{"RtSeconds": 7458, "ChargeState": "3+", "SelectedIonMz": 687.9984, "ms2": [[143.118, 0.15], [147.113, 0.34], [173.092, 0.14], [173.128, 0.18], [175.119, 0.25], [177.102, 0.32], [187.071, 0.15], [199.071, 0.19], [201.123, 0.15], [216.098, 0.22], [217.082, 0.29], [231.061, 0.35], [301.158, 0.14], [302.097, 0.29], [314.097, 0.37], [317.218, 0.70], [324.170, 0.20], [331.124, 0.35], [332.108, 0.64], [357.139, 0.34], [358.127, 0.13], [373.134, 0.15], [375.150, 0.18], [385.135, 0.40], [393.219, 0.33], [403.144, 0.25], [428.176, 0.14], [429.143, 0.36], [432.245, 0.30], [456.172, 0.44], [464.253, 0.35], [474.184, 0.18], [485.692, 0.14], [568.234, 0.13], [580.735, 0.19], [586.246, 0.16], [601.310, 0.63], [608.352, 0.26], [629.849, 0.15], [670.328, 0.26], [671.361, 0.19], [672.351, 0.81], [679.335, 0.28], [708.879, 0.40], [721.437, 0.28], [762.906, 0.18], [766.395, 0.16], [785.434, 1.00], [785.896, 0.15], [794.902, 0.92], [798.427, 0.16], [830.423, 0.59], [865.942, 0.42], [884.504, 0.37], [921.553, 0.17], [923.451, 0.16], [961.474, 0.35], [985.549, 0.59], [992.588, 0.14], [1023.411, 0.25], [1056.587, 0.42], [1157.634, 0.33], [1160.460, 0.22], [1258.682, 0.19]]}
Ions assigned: 147.113 y1 +K, 393.219 y3 +M(ox)V, 464.253 y4 +A, 601.310 y5 +H, 301.158 y5++, 672.351 y6 +A, 785.434 y7 +L, 884.504 y8 +V, 985.549 y9 +T, 1056.587 y10 +A, 1157.634 y11 +T, 1258.682 y12 +T, 629.849 y12++, 708.879 y14++ +GT, 766.395 y15++ +D, 794.902 y16++ +G, 830.423 y17++ +A, 865.942 y18++ +A, 923.451 y19++ +D, 217.082 b2 +TN(deam), 332.108 b3 +D, 403.144 b4 +A, 474.184 b5 +A, 608.352 y6-CH4SO, 721.437 y7-CH4SO, 921.553 y9-CH4SO, 992.588 y10-CH4SO, 671.361 y13-H2O++, 762.906 y16-CH4SO++, 785.896 y16-H2O++, 798.427 y17-CH4SO++, 199.071 b2-H2O, 314.097 b3-H2O, 385.135 b4-H2O, 456.172 b5-H2O, 1160.460 b13-H2O, 375.150 a4, 173.092 int. TA, 173.128 int. TV-CO, 187.071 int. DA, 201.123 int. TV, 231.061 int. N(deam)D, 302.097 int. N(deam)DA, 331.124 int. GDGT, 373.134 int. N(deam)DAA
First choice: TN(deam)DAAGDGTTTATVLAHAM(ox)VK
Certainty: good
Mods: deamidation on N2 and oxidation on M19
Chemical formula: C84H140N24O34S
Monoisotopic mass: 2060.9684 Da
Error: +2.4 ppm
Precursor neutral mass: 2060.973 Da

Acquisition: Sample details: organism: Synechococcus; treatment: cyanophage infection. The digest was prepared with trypsin. The measurements used Q Exactive as the mass spectrometer and HCD for fragmentation.